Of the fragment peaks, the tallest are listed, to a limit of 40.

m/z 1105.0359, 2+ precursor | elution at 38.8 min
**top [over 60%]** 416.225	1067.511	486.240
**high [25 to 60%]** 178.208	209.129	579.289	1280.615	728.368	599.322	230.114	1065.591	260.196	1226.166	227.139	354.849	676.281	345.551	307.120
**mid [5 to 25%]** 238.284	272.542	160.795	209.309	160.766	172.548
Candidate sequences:
1. [Delta:H(2)C(2)]-ISMQLENSNVTTATNYPSGR 0.40
2. something unlisted 0.60
Neutral mass: 2208.057 Da
Identified fragments: 416.225 (y4) | 1067.511 (y10) | 486.240 (b4) | 209.129 (b2-H2O) | 579.289 (y5) | 1280.615 (y12) | 728.368 (b6) | 599.322 (b5) | 227.139 (b2)

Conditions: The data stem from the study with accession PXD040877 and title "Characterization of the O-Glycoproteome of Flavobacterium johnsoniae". The sample is from Flavobacterium johnsoniae UW101. The sample: strain: UW101; extract: SDS-PAGE gel bands, trypsin digest. Digested with trypsin. Measured on Orbitrap Fusion Lumos.